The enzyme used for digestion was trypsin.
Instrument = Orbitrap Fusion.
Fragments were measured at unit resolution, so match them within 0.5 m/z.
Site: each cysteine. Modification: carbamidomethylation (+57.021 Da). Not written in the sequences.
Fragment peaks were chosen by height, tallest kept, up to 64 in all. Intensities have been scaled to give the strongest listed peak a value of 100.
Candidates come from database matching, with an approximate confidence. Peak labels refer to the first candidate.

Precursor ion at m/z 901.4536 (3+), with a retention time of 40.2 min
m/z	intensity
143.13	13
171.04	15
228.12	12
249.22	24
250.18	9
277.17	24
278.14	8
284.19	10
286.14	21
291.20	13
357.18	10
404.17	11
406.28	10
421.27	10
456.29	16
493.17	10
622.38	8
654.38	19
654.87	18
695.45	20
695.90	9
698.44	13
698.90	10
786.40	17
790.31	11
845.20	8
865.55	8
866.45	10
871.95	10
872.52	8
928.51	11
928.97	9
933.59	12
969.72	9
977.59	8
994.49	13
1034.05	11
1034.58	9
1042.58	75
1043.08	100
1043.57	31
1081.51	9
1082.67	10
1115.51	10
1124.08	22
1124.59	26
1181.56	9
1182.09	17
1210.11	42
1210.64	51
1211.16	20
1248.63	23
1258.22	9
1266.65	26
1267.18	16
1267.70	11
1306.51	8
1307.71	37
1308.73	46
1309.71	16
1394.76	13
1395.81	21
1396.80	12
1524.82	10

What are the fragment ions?
622.38 → y5
977.59 → y8 +NIQ
790.31 → y13++
871.95 → y14++ +Y
928.51 → y15++ +L
994.49 → y16++ +M
1042.58 → y17++ +P
695.45 → y17+++
1124.08 → y18++ +Y
1181.56 → y19++ +D
1210.11 → y20++ +G
1266.65 → y21++ +L
171.04 → b2 +GI
284.19 → b3 +L
456.29 → b5 +GD
228.12 → y2-H2O
698.44 → b7-H2O
143.13 → a2

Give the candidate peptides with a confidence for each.
#1 GILGDYPMLYNHVDHNIQFQTVK (0.99)

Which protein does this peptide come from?
Uncharacterized protein (Nmar_0478, A9A188), residues 420 to 442.

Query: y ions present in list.
y5, y8, y13, y14, y15, y16, y17, y18, y19, y20 and y21.